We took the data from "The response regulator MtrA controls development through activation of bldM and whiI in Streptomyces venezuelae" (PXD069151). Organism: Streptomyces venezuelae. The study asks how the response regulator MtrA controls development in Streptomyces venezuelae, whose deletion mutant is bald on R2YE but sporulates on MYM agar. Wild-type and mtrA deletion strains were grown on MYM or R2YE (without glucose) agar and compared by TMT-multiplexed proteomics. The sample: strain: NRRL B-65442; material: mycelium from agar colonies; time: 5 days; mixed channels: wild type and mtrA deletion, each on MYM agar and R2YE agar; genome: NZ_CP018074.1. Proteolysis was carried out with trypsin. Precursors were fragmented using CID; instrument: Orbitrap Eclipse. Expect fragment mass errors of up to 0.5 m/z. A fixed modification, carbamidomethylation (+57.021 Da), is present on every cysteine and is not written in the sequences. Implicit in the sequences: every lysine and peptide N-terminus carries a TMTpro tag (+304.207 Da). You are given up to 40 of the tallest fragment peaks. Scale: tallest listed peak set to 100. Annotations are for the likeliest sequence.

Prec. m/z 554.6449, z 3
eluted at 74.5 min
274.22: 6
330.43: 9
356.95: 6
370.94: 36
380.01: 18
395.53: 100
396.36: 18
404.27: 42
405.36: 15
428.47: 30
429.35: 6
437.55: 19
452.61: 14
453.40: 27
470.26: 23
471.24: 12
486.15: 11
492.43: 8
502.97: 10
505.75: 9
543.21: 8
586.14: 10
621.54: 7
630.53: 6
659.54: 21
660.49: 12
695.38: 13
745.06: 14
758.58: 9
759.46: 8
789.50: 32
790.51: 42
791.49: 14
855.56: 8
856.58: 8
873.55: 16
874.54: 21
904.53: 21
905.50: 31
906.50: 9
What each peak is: 274.22 -> y(2), 492.43 -> y(4), 789.50 -> y(7), 395.53 -> y(7)^2, 904.53 -> y(8), 404.27 -> b(1), 330.43 -> b(4)^2, 758.58 -> b(5), 873.55 -> b(6), 437.55 -> b(6)^2, 486.15 -> b(7)^2, 586.14 -> b(9)^2, 855.56 -> b(6)-H2O, 428.47 -> b(6)-H2O^2, 659.54 -> b(4) or b(10)^2, 405.36 -> b(1)+i
Match: VPGTVDPAEFAVR
Estimated confidence: 0.99
Alternative assignments: -
Modified residues: only the fixed ones; Chemical formula: C69[13C]7H121N17[15N]2O22; Calculated monoisotopic mass: 1660.9109 Da; Mass error: +1.2 ppm; Share of listed intensity explained: 49%; Species: Streptomyces venezuelae; Residues the ladder does not order: P2-T4, A8-E9, F10-A11, V12-R13